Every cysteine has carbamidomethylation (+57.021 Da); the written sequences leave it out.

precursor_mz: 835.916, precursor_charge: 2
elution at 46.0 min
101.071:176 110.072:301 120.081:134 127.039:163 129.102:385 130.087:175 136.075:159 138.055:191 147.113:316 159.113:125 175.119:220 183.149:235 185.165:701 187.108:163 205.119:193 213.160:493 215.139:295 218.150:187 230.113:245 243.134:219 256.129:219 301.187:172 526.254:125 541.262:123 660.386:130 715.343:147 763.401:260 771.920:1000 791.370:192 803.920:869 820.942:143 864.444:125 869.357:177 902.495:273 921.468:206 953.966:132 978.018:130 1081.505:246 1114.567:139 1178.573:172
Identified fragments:
* 147.11 = y1
* 218.15 = y2
* 660.39 = b5
* 902.50 = b7
* 1178.57 = b9
* 129.10 = y1-H2O
* 130.09 = y1-NH3
* 301.19 = y3-CH4SO
* 803.92 = prec-CH4SO²⁺
* 101.07 = imm. Q
* 136.08 = imm. Y
Likeliest peptide: RLLYNLEM[Oxidation]EQM[Oxidation]AK, probability 90%
Modifications: oxidation on M8 and oxidation on M11
Molecular formula: C71H119N19O23S2
Theoretical neutral mass: 1669.8168 Da
Explained intensity: 30%
Bond coverage: 5 of 12
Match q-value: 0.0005
Order taken from the database: R1-N5, L6-E7, M8-E9, Q10-M11

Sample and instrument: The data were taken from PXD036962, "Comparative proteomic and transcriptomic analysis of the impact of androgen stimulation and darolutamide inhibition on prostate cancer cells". The sample originates from Homo sapiens. Conditions of this sample: strain: VCaP; material: prostate cancer cell line. Digest: trypsin. Recorded with HCD fragmentation (instrument: Q Exactive Plus).